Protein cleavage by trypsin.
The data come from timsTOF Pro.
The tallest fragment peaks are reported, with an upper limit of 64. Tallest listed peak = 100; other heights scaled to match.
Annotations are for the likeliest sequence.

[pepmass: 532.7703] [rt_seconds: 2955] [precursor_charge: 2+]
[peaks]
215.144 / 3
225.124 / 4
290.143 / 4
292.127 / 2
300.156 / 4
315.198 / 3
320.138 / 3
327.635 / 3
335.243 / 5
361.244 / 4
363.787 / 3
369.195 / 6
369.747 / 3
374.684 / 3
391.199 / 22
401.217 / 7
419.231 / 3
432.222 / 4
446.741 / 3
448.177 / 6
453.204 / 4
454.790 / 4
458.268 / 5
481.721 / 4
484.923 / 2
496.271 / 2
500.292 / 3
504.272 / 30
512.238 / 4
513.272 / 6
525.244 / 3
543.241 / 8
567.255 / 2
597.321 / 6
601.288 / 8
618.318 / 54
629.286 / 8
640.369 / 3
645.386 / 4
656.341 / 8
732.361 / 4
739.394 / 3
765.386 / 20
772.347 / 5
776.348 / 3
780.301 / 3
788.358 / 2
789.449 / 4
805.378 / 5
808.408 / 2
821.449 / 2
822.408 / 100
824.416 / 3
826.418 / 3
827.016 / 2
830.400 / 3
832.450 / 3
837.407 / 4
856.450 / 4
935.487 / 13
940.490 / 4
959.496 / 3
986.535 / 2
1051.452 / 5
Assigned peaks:
- 290.143: y2 +DR
- 391.199: y3 +T
- 504.272: y4 +I
- 618.318: y5 +N
- 765.386: y6 +F
- 822.408: y7 +G
- 935.487: y8 +L
- 300.156: b3 +ELG
- 601.288: y5-17
- 374.684: y6-17(2+)
- 805.378: y7-17
- 225.124: b2-18
- 656.341: b6-18
- 432.222: int. LGFN
Proposed peptide: ELGFNITDR, secure
Modified residues: none
Chemical formula: C46H73N13O16
Share of listed intensity explained: 60%